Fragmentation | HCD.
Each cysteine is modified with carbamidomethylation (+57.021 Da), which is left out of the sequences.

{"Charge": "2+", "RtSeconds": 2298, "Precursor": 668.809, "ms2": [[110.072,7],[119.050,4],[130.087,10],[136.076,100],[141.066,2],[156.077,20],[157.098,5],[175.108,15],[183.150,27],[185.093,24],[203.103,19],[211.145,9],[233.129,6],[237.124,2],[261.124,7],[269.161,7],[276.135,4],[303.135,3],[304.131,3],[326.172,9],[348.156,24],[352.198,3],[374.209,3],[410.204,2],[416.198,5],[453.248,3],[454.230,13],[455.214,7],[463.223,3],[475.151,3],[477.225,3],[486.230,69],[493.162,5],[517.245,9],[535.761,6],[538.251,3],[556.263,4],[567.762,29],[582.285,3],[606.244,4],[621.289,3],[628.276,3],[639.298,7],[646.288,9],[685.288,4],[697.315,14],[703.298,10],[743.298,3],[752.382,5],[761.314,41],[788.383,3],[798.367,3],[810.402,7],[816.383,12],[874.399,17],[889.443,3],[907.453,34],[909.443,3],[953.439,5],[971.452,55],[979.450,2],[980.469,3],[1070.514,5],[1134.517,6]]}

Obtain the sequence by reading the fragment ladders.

The precursor at m/z 668.809 with charge 2+ has a neutral mass of 1335.603 Da.

Beginning at water plus a proton (19.018), read the y ions from the C-terminus:
y1 156.077: +137.059 = H
y2 269.161: +113.084 = L/I
y3 416.198: +147.037 = M(+15.99)
y4 517.245: +101.047 = T
y5 646.288: +129.043 = E
y6 761.314: +115.026 = D
y7 874.399: +113.085 = L/I
y8 971.452: +97.053 = P
y9 1134.517: +163.065 = Y
MH+ minus the last y ion: 202.09 = maybe A + M, or T + T; order not shown

b series read N-terminus first; origin at a proton (1.007):
b2 203.103: +202.096 = maybe A + M, or T + T; order not shown
b4 463.223: +260.120 = maybe L/I + M(+15.99), or P + Y; order not shown

These singly charged ions give only part of the sequence: <gap 202.096>YPLDETM[Oxidation]LH. Each L may be isoleucine.

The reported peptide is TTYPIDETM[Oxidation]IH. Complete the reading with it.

202.096: TT, 202.095 by calculation
The peptide's calculated mass is 1335.602 Da.

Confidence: confident, 99%
Assignments: {"110.072": "imm(H)", "136.076": "imm(Y)", "156.077": "y1", "175.108": "a2", "183.150": "internal-PI-CO", "185.093": "b2-H2O", "203.103": "b2", "211.145": "internal-PI", "233.129": "internal-YP-CO", "261.124": "internal-YP", "269.161": "y2", "326.172": "internal-PID", "348.156": "b3-H2O", "352.198": "y3-CH4SO", "374.209": "internal-YPI", "416.198": "y3", "453.248": "y4-CH4SO", "454.230": "y8-CH4SO 2+", "455.214": "internal-PIDE", "463.223": "b4", "477.225": "y8-H2O 2+", "486.230": "y8 2+", "493.162": "internal-DETM[Oxidation]", "517.245": "y4", "535.761": "y9-CH4SO 2+", "556.263": "internal-PIDET", "567.762": "y9 2+", "628.276": "y5-H2O", "646.288": "y5", "697.315": "y6-CH4SO", "703.298": "internal-PIDETM[Oxidation]", "743.298": "y6-H2O", "761.314": "y6", "810.402": "y7-CH4SO", "874.399": "y7", "907.453": "y8-CH4SO", "953.439": "y8-H2O", "971.452": "y8", "1070.514": "y9-CH4SO", "1134.517": "y9"}